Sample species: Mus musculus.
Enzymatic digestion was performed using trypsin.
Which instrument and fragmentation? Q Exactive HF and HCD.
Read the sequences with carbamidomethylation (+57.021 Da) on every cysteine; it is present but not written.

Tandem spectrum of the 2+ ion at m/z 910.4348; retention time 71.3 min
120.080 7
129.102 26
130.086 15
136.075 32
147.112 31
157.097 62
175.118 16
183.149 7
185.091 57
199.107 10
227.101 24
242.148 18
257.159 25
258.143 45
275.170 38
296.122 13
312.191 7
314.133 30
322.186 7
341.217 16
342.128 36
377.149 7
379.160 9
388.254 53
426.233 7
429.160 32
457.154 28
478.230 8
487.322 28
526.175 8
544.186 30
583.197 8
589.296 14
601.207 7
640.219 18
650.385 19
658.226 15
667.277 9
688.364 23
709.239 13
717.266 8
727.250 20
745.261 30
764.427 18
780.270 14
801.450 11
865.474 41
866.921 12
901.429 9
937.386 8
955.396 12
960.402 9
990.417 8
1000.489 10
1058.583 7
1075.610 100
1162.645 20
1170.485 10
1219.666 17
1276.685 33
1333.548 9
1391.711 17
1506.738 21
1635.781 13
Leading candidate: SPEDDGGSPITNYVIQK (99%)
Modifications: none
Chemical formula: C78H122N20O30
Theoretical neutral mass: 1818.8636 Da
Precursor mass error: -4.7 ppm
Cleavages seen: 15 of 16
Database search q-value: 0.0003
Source protein: Titin (Ttn, A2ASS6)
Residues: 18428-18444
Species: Mus musculus
Order not shown by the fragments: P9-I10
Peak identities:
120.080 7 ?
129.102 26 y1-H2O
130.086 15 y1-NH3
136.075 32 Y immonium
147.112 31 y1
157.097 62 a2
175.118 16 ?
183.149 7 ?
185.091 57 b2
199.107 10 internal PE-CO
227.101 24 internal PE
242.148 18 internal IQ
257.159 25 y2-H2O
258.143 45 y2-NH3
275.170 38 y2
296.122 13 b3-H2O
312.191 7 internal PIT
314.133 30 b3
322.186 7 ?
341.217 16 internal VIQ
342.128 36 internal PED
377.149 7 ?
379.160 9 internal TNY
388.254 53 y3
426.233 7 internal PITN
429.160 32 b4
457.154 28 internal PEDD
478.230 8 internal TNYV
487.322 28 y4
526.175 8 b5-H2O
544.186 30 b5
583.197 8 b6-H2O
589.296 14 internal PITNY
601.207 7 b6
640.219 18 b7-H2O
650.385 19 y5
658.226 15 b7
667.277 9 ?
688.364 23 internal PITNYV
709.239 13 ?
717.266 8 a8
727.250 20 b8-H2O
745.261 30 b8
764.427 18 y6
780.270 14 ?
801.450 11 ?
865.474 41 y7
866.921 12 y16++
901.429 9 precursor-H2O++
937.386 8 b10-H2O
955.396 12 b10
960.402 9 ?
990.417 8 ?
1000.489 10 ?
1058.583 7 y9-NH3
1075.610 100 y9
1162.645 20 y10
1170.485 10 b12
1219.666 17 y11
1276.685 33 y12
1333.548 9 b13
1391.711 17 y13
1506.738 21 y14
1635.781 13 y15